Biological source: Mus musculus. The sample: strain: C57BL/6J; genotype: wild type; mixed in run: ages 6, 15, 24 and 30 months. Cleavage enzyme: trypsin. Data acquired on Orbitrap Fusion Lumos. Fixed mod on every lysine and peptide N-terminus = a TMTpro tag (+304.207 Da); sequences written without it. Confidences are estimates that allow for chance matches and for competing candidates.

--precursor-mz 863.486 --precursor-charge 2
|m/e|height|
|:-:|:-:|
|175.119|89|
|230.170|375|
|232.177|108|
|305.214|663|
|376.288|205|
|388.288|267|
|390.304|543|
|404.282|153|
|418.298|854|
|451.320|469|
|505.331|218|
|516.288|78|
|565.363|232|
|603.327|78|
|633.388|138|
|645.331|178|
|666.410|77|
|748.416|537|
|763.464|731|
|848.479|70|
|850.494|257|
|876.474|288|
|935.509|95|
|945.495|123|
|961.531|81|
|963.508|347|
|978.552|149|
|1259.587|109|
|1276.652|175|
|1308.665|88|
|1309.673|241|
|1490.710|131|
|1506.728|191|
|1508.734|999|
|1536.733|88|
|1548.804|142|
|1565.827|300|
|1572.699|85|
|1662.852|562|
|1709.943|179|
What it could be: {"ISQDQSPTNK": "99%"}
PTMs: only the fixed ones
Theoretical neutral mass: 1724.9554 Da
Bonds covered: 9 of 9
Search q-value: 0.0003
Protein's organism: Mus musculus
Measured neutral mass: 1724.957 Da
Stretches of unproven order: none
Interpreted peaks:
418.298  b(1)
763.464  y(4)
305.214  whole tag
390.304  a(1)
748.416  b(4)
451.320  y(1)
963.508  b(6)
876.474  b(5)
850.494  y(5)
565.363  y(2)
505.331  b(2)
978.552  y(6)
633.388  b(3)
945.495  b(6)-H2O
935.509  a(6)
1308.665  y(9)
961.531  y(6)-NH3
666.410  y(3)
848.479  a(5)